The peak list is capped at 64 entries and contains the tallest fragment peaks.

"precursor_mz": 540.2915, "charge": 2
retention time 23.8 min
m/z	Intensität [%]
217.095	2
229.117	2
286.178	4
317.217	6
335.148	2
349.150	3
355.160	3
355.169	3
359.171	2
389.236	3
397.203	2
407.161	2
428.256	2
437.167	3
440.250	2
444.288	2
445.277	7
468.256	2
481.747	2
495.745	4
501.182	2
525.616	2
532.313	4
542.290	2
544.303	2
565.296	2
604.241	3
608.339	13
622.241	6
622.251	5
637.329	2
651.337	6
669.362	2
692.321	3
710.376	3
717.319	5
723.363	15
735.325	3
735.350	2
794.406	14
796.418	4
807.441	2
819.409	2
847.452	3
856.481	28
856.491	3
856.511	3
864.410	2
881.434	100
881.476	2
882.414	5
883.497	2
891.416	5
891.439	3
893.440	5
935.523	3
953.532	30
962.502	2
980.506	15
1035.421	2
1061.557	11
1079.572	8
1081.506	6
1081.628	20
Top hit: VVSADYQGLK
Reliability: very high
Modifications: none
Elemental formula: C48H78N12O16
Calculated mass: 1078.5659 Da
Mass error: +2.4 ppm
Protein: aminomethyltransferase (gcvT, A0A0H3CD57)
Protein positions: 79-88
Neutral mass: 1078.568 Da
Order taken from the database: G8-K10
Fragment matches: 317.217 y3, 445.277 y4, 608.339 y5, 723.363 y6, 794.406 y7, 881.434 y8, 980.506 y9, 286.178 b3, 428.256 y4-17, 864.410 y8-17, 962.502 y9-18, 481.747 y9-18^2, 1079.572 prec, 349.150 int. YQG, 437.167 int. SADY

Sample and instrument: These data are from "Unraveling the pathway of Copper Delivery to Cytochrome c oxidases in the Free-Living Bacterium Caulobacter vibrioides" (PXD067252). Species: Caulobacter vibrioides NA1000. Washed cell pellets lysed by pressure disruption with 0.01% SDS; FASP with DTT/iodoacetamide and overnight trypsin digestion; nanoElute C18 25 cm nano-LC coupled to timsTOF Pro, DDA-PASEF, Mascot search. Recorded for this sample: strain: NA1000; material: whole cells. Cleaved with trypsin. The instrument in this experiment was timsTOF Pro.